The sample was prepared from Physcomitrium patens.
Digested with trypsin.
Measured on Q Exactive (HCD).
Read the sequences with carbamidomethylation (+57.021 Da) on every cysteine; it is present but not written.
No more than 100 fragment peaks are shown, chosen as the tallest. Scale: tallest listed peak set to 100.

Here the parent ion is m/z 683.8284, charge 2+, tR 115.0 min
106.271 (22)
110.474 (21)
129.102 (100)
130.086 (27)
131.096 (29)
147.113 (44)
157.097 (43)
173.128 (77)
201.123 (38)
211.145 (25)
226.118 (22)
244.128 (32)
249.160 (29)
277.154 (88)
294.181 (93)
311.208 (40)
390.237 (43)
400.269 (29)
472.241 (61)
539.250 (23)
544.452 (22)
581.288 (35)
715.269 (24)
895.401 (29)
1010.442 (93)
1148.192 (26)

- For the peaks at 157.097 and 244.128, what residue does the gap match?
  The separation is 87.031, consistent with serine (S) at residue mass 87.032.

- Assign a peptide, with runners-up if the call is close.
  GVSLDDAQSFAEK - high

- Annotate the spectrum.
  129.10 (a(2)+), 130.09 (y(1)-NH3+), 147.11 (y(1)+), 157.10 (b(2)+), 173.13 (internal-SL-CO), 201.12 (internal-SL), 226.12 (b(3)-H2O+), 244.13 (b(3)+), 472.24 (b(5)+), 581.29 (y(5)+), 895.40 (y(8)+), 1010.44 (y(9)+)

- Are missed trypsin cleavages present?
  Missed cleavages: none.

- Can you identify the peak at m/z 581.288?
  m/z 581.288: y(5)+, the last 5 residues (SFAEK), charge 1+.